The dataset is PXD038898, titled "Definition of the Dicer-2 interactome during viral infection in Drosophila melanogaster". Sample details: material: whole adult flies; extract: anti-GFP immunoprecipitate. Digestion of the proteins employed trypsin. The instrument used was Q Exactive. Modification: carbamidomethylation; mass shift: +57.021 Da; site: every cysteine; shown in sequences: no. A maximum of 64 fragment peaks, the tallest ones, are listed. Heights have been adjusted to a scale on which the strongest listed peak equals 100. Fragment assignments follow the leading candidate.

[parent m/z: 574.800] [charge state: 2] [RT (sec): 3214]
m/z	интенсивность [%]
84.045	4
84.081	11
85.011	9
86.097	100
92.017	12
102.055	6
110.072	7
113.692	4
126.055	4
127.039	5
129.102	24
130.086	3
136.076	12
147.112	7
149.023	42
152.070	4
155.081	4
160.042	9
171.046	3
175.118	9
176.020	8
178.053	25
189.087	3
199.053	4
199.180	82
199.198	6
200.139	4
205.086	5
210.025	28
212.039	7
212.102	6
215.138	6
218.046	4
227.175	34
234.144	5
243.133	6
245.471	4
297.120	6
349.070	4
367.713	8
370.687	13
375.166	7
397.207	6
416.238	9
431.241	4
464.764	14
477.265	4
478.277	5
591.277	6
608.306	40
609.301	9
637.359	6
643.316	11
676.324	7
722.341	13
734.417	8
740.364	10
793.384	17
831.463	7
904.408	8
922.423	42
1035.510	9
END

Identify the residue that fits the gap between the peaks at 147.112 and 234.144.
Spacing 87.032 -> serine (S), residue mass 87.032.

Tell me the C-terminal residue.
Lysine, symbol K.

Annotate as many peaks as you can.
  84.05 immonium E-18
  84.08 immonium K-17
  86.10 immonium L/I
  102.06 immonium E
  129.10 y1-18
  130.09 y1-17
  136.08 immonium Y
  147.11 y1
  199.18 a2
  212.10 internal NP
  215.14 internal LE-28
  227.18 b2
  234.14 y2
  243.13 internal LE
  375.17 internal PNY
  397.21 y3
  591.28 y5-17
  608.31 y5
  722.34 y6
  793.38 y7
  904.41 y8-18
  922.42 y8
  1035.51 y9

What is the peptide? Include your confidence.
LLEANPNYSK
Posterior probability: 99%

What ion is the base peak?
m/z: 86.097 | Ion: immonium L/I | Description: the immonium ion of leucine or isoleucine

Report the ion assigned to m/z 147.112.
What appears at m/z 147.112 is y1, namely the last residue (K), charge 1+.

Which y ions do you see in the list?
y1, y2, y3, y5, y6, y7, y8 and y9.